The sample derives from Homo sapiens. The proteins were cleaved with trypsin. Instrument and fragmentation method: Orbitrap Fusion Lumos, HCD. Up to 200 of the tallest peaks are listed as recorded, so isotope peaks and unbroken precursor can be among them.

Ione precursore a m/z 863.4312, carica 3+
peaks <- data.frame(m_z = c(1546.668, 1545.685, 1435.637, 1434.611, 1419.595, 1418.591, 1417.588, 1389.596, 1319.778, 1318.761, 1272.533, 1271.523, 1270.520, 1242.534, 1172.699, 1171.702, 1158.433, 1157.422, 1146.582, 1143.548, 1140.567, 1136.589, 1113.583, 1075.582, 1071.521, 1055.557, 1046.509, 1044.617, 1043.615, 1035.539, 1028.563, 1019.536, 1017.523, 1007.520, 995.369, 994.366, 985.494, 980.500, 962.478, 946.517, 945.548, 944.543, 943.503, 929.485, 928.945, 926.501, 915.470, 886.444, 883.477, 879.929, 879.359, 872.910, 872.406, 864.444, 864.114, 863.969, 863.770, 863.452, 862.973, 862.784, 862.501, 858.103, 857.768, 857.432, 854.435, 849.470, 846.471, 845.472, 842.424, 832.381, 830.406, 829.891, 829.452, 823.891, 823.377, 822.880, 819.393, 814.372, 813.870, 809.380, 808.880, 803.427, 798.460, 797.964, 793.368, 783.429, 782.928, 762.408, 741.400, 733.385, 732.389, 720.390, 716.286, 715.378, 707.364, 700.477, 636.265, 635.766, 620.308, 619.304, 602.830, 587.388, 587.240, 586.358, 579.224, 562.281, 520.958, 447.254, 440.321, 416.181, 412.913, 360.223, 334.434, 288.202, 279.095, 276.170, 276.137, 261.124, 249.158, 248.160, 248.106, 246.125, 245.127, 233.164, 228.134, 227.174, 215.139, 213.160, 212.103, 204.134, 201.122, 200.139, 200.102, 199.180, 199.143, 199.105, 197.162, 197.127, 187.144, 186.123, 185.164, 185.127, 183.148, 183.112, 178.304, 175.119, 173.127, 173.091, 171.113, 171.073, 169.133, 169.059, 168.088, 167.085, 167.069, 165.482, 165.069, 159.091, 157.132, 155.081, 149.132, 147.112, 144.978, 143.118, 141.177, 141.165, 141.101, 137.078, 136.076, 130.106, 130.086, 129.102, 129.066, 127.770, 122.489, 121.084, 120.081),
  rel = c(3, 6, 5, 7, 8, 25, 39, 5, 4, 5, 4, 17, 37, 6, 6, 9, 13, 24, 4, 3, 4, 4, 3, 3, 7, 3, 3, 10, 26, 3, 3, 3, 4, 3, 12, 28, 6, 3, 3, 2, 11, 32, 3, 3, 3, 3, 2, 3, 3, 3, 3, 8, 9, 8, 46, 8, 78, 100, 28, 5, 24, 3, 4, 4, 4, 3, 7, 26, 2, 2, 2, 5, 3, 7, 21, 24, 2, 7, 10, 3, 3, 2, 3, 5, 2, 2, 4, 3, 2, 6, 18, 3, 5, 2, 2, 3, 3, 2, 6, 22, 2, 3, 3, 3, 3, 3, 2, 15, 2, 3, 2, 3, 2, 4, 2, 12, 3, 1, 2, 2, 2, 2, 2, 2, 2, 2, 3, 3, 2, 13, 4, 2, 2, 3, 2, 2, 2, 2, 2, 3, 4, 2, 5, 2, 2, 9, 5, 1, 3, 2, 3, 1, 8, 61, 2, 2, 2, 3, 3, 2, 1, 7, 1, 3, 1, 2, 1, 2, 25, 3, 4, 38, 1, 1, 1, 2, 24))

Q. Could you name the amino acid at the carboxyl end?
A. Lysine, written K.

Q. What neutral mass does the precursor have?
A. The calculation (m/z − 1.00728) × 3 returns 2587.272 Da.

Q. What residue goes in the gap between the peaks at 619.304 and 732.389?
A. Spacing 113.085 -> leucine or isoleucine (L/I), residue mass 113.084.

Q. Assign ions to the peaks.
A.
m/z 147.112: y1 +K
m/z 204.134: y2 +G
m/z 360.223: y4 +GV
m/z 447.254: y5 +S
m/z 562.281: y6 +D
m/z 619.304: y7 +G
m/z 732.389: y8 +I
m/z 845.472: y9 +L
m/z 944.543: y10 +V
m/z 1043.615: y11 +V
m/z 1171.702: y12 +K
m/z 586.358: y12^2+
m/z 1318.761: y13 +F
m/z 797.964: y15^2+ +YL
m/z 587.240: b5
m/z 716.286: b6 +E
m/z 879.359: b7 +Y
m/z 994.366: b8 +D
m/z 1157.422: b9 +Y
m/z 579.224: b9^2+
m/z 1270.520: b10 +L
m/z 635.766: b10^2+
m/z 1417.588: b11 +F
m/z 1545.685: b12 +K
m/z 822.880: b13^2+ +V
m/z 872.406: b14^2+ +V
m/z 928.945: b15^2+ +L
m/z 985.494: b16^2+ +I
m/z 1071.521: b18^2+ +GD
m/z 1143.548: b20^2+ +SG
m/z 129.102: y1-H2O
m/z 130.086: y1-NH3
m/z 186.123: y2-H2O
m/z 813.870: b13-H2O^2+
m/z 173.091: a2
m/z 1389.596: a11
m/z 857.432: prec-H2O^3+
m/z 143.118: internal-IG-CO
m/z 171.113: internal-IG
m/z 185.164: internal-VL-CO
m/z 199.143: internal-VV
m/z 199.180: internal-LI-CO
m/z 213.160: internal-VL
m/z 227.174: internal-LI
m/z 276.170: internal-FK
m/z 279.095: internal-YD
m/z 440.321: internal-KVVL
m/z 120.081: imm F
m/z 136.076: imm Y
m/z 121.084: imm F isotope
m/z 130.106: y1-H2O isotope
m/z 137.078: imm Y isotope
m/z 620.308: y7 isotope
m/z 636.265: b10^2+ isotope
m/z 798.460: y15^2+ isotope
m/z 814.372: b13-H2O^2+ isotope
m/z 823.377: b13^2+ isotope
m/z 846.471: y9 isotope
m/z 857.768: prec-H2O^3+ isotope
m/z 858.103: prec-H2O^3+ 2nd isotope
m/z 872.910: b14^2+ isotope
m/z 945.548: y10 isotope
m/z 995.369: b8 isotope
m/z 1044.617: y11 isotope
m/z 1158.433: b9 isotope
m/z 1172.699: y12 isotope
m/z 1271.523: b10 isotope
m/z 1272.533: b10 2nd isotope
m/z 1418.591: b11 isotope
m/z 1419.595: b11 2nd isotope

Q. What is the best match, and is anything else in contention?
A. [Acetyl]-GTRDDEYDYLFKVVLIGDSGVGK (99%)

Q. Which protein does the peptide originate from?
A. Ras-related protein Rab-11B (RAB11B, Q15907), residues 2 to 24; the same sequence is also encoded elsewhere (other genes: 1).